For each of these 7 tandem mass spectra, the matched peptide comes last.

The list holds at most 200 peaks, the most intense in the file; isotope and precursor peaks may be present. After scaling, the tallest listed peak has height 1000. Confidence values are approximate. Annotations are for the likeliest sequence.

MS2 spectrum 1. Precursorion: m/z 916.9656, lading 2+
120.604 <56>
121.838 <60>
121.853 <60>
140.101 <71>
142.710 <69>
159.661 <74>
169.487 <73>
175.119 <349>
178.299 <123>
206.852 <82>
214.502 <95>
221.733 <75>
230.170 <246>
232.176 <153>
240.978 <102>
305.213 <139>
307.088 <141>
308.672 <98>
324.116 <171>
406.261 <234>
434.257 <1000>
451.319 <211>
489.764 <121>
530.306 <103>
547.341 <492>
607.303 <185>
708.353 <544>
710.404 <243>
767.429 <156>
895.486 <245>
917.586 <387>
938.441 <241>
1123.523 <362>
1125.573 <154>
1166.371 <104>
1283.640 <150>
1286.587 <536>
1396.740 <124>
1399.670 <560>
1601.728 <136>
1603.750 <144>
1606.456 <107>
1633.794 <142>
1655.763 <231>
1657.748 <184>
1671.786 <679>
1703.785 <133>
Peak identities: y1 175.119 | cleaved tag 305.213 | y2-NH3 307.088 | y2 324.116 | a1 406.261 | b1 434.257 | b2 547.341 | y5 607.303 | y6 708.353 | b3 710.404 | b4 767.429 | b5 895.486 | y8 938.441 | y10 1123.523 | b7 1125.573 | b9 1283.640 | y11 1286.587 | y12 1399.670
Candidate peptides:
#1 [+304.2071]-EIYGQTETGLIC[+45.9877]R [fairly confident]

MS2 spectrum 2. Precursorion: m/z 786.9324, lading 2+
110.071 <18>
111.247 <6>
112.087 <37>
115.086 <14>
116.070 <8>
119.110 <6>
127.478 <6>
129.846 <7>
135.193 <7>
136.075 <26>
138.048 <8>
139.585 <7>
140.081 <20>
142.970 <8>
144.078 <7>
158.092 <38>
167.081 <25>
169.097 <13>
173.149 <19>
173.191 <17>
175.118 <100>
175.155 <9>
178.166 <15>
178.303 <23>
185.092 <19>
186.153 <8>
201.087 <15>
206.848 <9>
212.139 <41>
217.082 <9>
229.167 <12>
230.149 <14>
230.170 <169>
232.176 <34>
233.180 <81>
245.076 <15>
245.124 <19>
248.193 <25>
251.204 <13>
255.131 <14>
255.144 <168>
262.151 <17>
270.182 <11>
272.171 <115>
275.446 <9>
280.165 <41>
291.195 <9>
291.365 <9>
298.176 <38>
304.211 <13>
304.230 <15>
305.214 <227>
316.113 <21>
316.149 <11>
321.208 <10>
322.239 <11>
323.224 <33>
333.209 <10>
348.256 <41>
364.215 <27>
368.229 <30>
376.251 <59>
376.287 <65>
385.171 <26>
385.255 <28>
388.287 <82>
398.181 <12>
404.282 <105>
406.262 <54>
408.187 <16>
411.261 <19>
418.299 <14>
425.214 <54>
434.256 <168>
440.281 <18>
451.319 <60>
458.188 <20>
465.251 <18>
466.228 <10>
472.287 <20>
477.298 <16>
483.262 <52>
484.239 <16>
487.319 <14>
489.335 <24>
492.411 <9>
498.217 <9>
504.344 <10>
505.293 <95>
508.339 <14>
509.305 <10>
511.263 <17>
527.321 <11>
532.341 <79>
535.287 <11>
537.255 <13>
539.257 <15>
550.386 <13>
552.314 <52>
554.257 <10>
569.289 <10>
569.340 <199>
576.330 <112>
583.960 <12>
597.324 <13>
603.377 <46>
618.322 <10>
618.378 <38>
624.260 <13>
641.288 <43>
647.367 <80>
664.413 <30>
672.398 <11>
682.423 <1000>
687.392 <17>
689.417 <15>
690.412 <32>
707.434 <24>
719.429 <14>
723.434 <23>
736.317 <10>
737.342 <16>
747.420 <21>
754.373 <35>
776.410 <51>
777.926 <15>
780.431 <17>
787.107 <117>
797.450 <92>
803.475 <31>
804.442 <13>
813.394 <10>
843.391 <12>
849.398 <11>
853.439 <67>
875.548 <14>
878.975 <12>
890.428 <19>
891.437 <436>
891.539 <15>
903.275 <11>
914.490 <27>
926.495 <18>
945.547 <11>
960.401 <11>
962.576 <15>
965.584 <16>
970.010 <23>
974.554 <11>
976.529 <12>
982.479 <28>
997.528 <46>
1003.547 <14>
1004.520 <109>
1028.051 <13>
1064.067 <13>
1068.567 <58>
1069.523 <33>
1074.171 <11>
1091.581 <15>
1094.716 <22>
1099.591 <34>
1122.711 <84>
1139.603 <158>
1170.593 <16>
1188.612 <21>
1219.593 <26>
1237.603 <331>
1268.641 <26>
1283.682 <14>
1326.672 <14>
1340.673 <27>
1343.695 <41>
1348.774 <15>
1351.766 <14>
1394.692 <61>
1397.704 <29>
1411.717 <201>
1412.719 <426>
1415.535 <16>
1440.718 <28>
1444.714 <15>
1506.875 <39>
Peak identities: imm R-NH3 112.087 | y1-NH3 158.092 | internal PS-H2O 167.081 | y1 175.118 | internal PS 185.092 | internal AE 201.087 | internal ED-CO 217.082 | internal ED 245.076 | y2-NH3 255.144 | y2 272.171 | internal IPS-H2O 280.165 | internal IPS 298.176 | cleaved tag 305.214 | internal AED 316.113 | y3-NH3 368.229 | y3 385.255 | a1 406.262 | internal IPSL 411.261 | b1 434.256 | y4 472.287 | a2 477.298 | b2 505.293 | y5-NH3 552.314 | y5 569.340 | b3 576.330 | b4 647.367 | y6-H2O 664.413 | y6 682.423 | b5 776.410 | precursor-H2O^2 777.926 | y7-NH3 780.431 | y7 797.450 | b6 891.437 | y8 926.495 | a7 976.529 | y9 997.528 | b7 1004.520 | y10 1068.567 | y11 1139.603 | b9-H2O 1170.593 | b9 1188.612 | b10-H2O 1283.682
Candidate peptides:
#1 (tmtpro)-EAAAEDIPSLPR [confident]
Precursor error: +1.4 ppm; Intensity explained: 48%

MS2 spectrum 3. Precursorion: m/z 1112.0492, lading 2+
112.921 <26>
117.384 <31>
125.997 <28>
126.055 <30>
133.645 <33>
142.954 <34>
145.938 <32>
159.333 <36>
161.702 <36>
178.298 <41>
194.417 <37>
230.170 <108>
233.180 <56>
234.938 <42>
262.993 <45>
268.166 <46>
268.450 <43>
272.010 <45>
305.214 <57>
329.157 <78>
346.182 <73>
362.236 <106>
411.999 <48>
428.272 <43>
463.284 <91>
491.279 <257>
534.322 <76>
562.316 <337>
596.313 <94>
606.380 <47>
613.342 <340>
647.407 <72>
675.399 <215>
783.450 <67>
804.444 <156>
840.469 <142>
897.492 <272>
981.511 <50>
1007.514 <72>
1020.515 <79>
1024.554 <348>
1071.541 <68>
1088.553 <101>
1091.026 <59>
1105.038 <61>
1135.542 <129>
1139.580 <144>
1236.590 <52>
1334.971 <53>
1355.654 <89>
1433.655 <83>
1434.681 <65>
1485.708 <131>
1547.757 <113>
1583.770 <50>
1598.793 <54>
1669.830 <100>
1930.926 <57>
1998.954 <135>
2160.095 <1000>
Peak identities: internal GIP 268.166 | cleaved tag 305.214 | y3-NH3 329.157 | y3 346.182 | b1 362.236 | a2 463.284 | b2 491.279 | a3 534.322 | b3 562.316 | y6-NH3 596.313 | y6 613.342 | a4 647.407 | b4 675.399 | y8 783.450 | b5 804.444 | y9 840.469 | b7 1020.515 | y11-CH4SO 1024.554 | y11 1088.553 | b8 1135.542 | y12-CH4SO 1139.580 | b9 1236.590 | y14-CH4SO 1355.654
Candidate peptides:
#1 (tmtpro)-GEAIETDDTM(ox)GGIPAVNGR [confident]
Precursor error: +1.3 ppm; Intensity explained: 49%

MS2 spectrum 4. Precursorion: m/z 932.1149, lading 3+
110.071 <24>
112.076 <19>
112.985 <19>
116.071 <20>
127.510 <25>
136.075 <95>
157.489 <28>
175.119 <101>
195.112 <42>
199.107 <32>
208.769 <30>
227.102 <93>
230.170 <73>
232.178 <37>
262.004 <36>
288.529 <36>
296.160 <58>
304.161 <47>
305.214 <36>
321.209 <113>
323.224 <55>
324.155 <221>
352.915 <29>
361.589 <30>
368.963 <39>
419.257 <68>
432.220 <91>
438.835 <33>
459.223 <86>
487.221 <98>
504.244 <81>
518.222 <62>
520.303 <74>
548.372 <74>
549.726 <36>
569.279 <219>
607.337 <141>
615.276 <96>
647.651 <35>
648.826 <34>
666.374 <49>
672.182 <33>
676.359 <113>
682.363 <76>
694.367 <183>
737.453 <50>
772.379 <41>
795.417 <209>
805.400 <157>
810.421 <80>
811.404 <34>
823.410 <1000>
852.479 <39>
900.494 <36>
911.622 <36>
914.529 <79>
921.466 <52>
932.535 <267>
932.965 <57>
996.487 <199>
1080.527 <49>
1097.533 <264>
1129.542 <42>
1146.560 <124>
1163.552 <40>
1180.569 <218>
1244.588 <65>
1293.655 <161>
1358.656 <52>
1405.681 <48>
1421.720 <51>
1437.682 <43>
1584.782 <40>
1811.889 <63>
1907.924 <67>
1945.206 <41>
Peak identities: imm H 110.071 | imm Y 136.075 | y1 175.119 | internal PP 195.112 | internal EP-CO 199.107 | internal EP 227.102 | y2 304.161 | cleaved tag 305.214 | internal EPP 324.155 | b1 419.257 | y3 432.220 | internal PPEY 487.221 | internal PEYQ 518.222 | b2 520.303 | y4 569.279 | b3 607.337 | internal PPEYQ 615.276 | a4 666.374 | b4-H2O 676.359 | y5 682.363 | b4 694.367 | a5 795.417 | b5-H2O 805.400 | y6 810.421 | b5 823.410 | y8 996.487 | y9 1097.533 | b8-NH3 1129.542 | b8 1146.560 | y10-CH4SO 1180.569 | y11-CH4SO 1293.655 | y12-CH4SO 1421.720 | b10 1437.682 | y13-CH4SO 1584.782 | y16-CH4SO 1907.924
Candidate peptides:
#1 (tmtpro)-NTSSEPPEYQLM(ox)TGEQIHQER [confident]
Precursor error: +1.0 ppm; Intensity explained: 69%

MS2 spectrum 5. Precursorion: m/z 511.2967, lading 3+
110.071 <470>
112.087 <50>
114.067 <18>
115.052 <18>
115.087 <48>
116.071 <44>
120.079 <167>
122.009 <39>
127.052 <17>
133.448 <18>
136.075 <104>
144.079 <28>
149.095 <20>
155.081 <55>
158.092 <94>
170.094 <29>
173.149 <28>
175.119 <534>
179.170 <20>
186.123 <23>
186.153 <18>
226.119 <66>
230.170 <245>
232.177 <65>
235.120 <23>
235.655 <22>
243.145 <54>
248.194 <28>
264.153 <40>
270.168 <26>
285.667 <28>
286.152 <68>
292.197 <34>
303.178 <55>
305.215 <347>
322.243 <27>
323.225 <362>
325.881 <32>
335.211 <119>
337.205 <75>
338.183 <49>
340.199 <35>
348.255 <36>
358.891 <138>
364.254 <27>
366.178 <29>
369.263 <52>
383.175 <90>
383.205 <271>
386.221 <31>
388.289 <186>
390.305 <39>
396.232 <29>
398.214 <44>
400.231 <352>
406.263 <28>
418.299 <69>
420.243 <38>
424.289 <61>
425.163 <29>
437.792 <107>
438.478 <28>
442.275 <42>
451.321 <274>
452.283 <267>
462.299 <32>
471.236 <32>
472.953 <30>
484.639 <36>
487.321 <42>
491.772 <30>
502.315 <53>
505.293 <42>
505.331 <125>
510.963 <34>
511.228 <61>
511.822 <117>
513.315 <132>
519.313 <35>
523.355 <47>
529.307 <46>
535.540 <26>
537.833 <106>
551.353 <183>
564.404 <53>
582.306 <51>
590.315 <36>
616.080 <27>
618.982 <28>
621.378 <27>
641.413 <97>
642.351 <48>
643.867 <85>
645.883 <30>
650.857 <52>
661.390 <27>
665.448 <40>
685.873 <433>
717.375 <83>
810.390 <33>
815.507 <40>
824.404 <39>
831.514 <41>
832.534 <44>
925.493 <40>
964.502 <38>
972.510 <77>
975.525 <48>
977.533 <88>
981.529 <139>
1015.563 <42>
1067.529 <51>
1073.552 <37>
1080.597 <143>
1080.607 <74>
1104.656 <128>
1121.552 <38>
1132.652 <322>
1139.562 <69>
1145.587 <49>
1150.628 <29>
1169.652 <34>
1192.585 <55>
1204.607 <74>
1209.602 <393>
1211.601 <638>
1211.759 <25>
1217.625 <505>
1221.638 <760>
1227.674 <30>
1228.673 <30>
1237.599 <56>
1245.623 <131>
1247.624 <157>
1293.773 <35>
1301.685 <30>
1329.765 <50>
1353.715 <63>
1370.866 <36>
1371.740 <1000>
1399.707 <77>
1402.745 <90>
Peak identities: imm R-NH3 112.087 | imm F 120.079 | y1-NH3 158.092 | y1 175.119 | internal PGA 226.119 | y3-NH3 286.152 | y3 303.178 | cleaved tag 305.215 | y4-NH3 383.205 | y4 400.231 | a1 424.289 | b1 452.283 | precursor-H2O^3 505.293 | a2 523.355 | b2 551.353 | b6^2 643.867 | y5-NH3 815.507 | y5 832.534 | y6-NH3 964.502 | y6 981.529 | y7 1080.597 | a4 1104.656 | b4 1132.652
Candidate peptides:
#1 [+304.2071]-FVC[+45.9877]K[+304.2071]PGAR [fairly confident]

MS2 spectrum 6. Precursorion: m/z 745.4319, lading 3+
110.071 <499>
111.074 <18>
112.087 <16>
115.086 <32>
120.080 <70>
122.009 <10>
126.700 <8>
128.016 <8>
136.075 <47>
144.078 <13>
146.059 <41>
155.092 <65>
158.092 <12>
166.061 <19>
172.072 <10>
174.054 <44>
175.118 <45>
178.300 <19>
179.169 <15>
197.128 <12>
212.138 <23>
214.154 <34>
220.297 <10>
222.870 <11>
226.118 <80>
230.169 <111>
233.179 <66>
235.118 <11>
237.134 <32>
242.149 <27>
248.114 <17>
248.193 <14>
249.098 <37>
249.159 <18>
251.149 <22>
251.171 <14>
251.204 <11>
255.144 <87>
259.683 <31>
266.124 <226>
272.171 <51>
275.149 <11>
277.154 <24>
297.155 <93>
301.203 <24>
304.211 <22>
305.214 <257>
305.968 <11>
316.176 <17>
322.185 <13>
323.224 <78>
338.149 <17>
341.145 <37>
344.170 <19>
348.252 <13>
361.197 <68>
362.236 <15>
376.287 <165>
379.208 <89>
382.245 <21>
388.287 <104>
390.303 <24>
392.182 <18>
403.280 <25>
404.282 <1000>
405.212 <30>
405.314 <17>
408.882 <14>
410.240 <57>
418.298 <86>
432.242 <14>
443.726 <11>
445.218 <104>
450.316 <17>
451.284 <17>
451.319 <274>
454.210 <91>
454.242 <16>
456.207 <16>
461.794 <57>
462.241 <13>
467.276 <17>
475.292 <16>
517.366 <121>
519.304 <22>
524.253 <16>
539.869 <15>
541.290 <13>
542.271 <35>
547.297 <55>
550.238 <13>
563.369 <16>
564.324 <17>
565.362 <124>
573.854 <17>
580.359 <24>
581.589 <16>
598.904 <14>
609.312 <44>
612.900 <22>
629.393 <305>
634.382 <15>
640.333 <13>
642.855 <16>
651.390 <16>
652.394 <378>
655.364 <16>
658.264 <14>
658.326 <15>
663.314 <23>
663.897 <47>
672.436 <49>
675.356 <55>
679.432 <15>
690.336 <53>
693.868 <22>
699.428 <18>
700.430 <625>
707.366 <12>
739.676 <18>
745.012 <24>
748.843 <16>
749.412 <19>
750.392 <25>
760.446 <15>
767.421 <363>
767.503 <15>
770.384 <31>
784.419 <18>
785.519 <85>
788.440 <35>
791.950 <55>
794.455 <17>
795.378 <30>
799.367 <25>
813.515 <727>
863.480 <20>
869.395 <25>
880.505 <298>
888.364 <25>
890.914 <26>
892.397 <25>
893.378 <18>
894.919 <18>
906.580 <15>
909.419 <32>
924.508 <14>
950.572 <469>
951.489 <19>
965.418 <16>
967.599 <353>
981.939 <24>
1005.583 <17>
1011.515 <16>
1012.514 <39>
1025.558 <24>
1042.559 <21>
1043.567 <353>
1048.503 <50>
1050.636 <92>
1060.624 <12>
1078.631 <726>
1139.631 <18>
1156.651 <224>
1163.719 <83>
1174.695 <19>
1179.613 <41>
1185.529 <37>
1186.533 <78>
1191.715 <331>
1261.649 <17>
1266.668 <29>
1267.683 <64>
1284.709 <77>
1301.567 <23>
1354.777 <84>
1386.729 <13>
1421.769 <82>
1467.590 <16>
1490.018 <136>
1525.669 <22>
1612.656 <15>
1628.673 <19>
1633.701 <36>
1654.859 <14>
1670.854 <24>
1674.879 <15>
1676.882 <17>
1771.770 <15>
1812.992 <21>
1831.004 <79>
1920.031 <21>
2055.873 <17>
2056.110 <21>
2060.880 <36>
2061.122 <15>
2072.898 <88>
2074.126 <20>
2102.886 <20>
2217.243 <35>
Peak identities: imm H 110.071 | imm H 13C 111.074 | imm Y 136.075 | internal QL-CO 214.154 | internal PQ 226.118 | internal QL 242.149 | internal LY-CO 249.159 | internal IH 251.149 | internal HQ 266.124 | internal LY 277.154 | internal PQA 297.155 | cleaved tag 305.214 | internal AIH 322.185 | a1 376.287 | internal IHQ 379.208 | internal YLD 392.182 | b1 404.282 | internal QLY 405.212 | internal PQAI 410.240 | y5-NH3^2 432.242 | y1 451.319 | b6-NH3^2 467.276 | internal HQLY 542.271 | internal PQAIH 547.297 | y2 565.362 | b3 629.393 | y3-H2O 634.382 | y8^2 642.855 | y3 652.394 | a4 672.436 | internal PQAIHQ 675.356 | b4 700.430 | y4-H2O 749.412 | y4-NH3 750.392 | y4 767.421 | a5 785.519 | b11^2 791.950 | b5 813.515 | y5-NH3 863.480 | y5 880.505 | b6 950.572 | y6-H2O 1025.558 | y6 1043.567 | a7 1050.636 | b7-H2O 1060.624 | b7 1078.631 | y7-NH3 1139.631 | y7 1156.651 | a8 1163.719 | b8-NH3 1174.695 | b8 1191.715 | y8-NH3 1267.683 | y8 1284.709 | b9 1354.777 | y9 1421.769 | y13-H2O 1812.992 | y13 1831.004
Candidate peptides:
#1 (tmtpro)-VPQAIHQLYLDSNK(tmtpro) [confident]
Precursor error: +1.0 ppm; Intensity explained: 67%

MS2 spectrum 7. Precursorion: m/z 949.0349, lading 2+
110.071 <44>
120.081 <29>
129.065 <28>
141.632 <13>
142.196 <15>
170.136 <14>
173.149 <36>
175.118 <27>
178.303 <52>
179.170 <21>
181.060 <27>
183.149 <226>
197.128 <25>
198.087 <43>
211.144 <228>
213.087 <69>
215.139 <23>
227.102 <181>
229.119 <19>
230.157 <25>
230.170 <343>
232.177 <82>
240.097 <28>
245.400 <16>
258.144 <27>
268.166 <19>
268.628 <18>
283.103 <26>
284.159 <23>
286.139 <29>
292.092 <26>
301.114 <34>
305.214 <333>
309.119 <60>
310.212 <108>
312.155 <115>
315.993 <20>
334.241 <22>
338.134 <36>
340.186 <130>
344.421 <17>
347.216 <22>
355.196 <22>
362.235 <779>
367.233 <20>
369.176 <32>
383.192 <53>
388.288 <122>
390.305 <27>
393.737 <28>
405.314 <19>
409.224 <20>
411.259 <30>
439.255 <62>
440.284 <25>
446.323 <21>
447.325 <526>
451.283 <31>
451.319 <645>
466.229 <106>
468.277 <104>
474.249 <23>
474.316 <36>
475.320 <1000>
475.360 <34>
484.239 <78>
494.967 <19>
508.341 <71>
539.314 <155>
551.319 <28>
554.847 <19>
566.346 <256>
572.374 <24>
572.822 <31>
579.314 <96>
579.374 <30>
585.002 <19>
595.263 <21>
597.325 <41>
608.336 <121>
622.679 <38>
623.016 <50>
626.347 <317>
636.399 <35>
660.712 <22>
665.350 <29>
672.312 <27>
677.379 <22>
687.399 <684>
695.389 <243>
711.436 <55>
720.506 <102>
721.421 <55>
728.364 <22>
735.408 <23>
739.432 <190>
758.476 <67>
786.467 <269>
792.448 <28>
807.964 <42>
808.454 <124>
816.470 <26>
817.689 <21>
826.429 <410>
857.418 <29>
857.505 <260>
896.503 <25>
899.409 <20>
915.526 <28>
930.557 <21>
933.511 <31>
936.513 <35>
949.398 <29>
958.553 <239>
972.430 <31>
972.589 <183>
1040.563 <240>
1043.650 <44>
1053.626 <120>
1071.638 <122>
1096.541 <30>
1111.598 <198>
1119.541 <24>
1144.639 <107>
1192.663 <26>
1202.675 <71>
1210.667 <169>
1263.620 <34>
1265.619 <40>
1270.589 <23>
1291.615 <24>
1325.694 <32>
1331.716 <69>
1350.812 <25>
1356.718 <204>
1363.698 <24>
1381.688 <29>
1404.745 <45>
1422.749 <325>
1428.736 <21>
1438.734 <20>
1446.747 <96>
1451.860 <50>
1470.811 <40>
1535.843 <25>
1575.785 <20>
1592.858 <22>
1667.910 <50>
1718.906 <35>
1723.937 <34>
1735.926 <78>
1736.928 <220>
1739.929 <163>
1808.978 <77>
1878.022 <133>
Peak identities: internal LP-CO 183.149 | internal TI-H2O 197.128 | internal LP 211.144 | internal PD 213.087 | internal TI 215.139 | internal DVA 286.139 | cleaved tag 305.214 | internal PDV 312.155 | a1 334.241 | b1 362.235 | internal PDVA 383.192 | a2 447.325 | y1 451.319 | b2 475.320 | internal PDVAT 484.239 | y2 566.346 | b3 572.374 | y8-NH3^2 597.325 | y3-H2O 677.379 | b4 687.399 | y3 695.389 | a5 758.476 | b5 786.467 | y4 826.429 | b6 857.505 | a7 930.557 | b7 958.553 | y6 1040.563 | b8-H2O 1053.626 | b8 1071.638 | y7 1111.598 | y8-H2O 1192.663 | b9 1202.675 | y8 1210.667 | y9 1325.694 | b10 1331.716 | y10-H2O 1404.745 | y10 1422.749 | b11-H2O 1428.736 | b11 1446.747 | y11 1535.843
Candidate peptides:
#1 (tmtpro)-GLPDVATIMEDK(tmtpro) [confident]
Precursor error: +1.5 ppm; Intensity explained: 57%

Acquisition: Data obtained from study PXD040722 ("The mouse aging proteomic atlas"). The material is from Mus musculus. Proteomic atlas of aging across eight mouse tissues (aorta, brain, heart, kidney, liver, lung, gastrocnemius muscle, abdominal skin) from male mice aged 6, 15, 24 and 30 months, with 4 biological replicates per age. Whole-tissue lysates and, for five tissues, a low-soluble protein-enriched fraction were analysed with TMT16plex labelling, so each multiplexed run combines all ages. The proteins had been digested by trypsin. The mass spectrometer used for acquisition was Orbitrap Fusion Lumos.